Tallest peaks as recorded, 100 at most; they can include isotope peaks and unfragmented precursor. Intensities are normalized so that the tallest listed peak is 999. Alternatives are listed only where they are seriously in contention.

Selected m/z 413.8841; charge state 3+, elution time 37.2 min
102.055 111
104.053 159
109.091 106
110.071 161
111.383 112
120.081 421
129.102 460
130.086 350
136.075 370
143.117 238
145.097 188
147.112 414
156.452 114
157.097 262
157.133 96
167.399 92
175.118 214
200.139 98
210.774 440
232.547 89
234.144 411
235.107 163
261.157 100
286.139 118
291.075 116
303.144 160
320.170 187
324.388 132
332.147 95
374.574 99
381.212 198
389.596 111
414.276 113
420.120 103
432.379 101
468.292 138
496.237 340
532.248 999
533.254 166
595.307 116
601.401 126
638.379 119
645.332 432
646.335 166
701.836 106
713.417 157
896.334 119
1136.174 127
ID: YRPDLVDFSK (very strong)
Mods: none | Formula: C57H86N14O17 | Monoisotopic mass: 1238.6295 Da | Precursor error: +0.8 ppm | Cleavages seen: 7 of 9 | Protein match: Nesprin-1-like (LOC116308019, A0A6P8J3K3) | Observed mass: 1238.630 Da | Residues whose order the peaks leave open: Y1-R2, P3-D4
Fragment annotation: 147.11 y1, 234.14 y2, 381.21 y3, 496.24 y4, 595.31 y5, 320.17 b2, 532.25 b4, 645.33 b5, 129.10 y1-H2O, 130.09 y1-NH3, 303.14 b2-NH3, 235.11 FS internal, 120.08 immonium F, 136.08 immonium Y, 533.25 b4 M+1, 646.34 b5 M+1

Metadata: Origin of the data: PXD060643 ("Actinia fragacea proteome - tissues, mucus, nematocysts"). Sample source (organism): Actinia fragacea. Recorded for this sample: extract: SDT buffer protein extract, trypsin digest. Digestion protease: trypsin. Spectra were acquired on Q Exactive HF.